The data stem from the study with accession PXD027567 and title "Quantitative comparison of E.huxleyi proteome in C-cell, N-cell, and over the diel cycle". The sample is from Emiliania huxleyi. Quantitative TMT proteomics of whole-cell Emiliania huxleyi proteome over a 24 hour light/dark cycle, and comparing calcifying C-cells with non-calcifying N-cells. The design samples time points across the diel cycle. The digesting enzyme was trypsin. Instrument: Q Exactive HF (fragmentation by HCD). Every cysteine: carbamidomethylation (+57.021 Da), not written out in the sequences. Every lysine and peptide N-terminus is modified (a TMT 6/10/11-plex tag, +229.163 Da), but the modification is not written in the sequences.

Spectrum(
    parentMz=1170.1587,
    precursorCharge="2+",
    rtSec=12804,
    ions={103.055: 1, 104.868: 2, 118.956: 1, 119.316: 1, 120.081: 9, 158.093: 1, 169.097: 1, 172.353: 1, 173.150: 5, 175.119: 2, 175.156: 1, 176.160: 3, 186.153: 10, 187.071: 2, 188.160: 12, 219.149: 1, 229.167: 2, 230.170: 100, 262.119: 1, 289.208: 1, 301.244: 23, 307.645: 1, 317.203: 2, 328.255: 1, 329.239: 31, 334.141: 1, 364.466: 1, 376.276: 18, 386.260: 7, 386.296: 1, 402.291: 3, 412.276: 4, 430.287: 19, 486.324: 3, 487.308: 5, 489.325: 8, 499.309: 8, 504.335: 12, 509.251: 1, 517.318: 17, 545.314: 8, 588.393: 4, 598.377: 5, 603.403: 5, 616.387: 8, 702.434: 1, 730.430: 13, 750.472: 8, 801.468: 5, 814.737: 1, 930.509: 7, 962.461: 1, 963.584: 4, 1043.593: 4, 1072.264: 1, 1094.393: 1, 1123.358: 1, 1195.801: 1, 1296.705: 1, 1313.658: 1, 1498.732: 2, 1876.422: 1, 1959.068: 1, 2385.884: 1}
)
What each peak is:
376.276	y1
504.335	y2
603.403	y3
750.472	y4
963.584	y7
1296.705	y10
329.239	b1
430.287	b2
517.318	b3
616.387	b4
730.430	b5
801.468	b6
930.509	b7
1043.593	b8
486.324	y2-H2O
487.308	y2-NH3
412.276	b2-H2O
499.309	b3-H2O
598.377	b4-H2O
301.244	a1
402.291	a2
489.325	a3
588.393	a4
702.434	a5
187.071	internal GE
262.119	internal FGG
334.141	internal GEF
120.081	imm(F)
230.170	tag ion
Proposed peptide: VTSVNAELGEFGGVFVQK
Confidence: very high
Formula: C101[13C]8H173N23[15N]2O31
Precursor mass error: +3.8 ppm
Bonds covered: 13 of 17
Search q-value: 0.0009
From protein: Oxygen-evolving enhancer protein 1 of photosystem II (PSBO_2, R1D369)
Species: Emiliania huxleyi
Order not shown by the fragments: G9-F11, G12-V14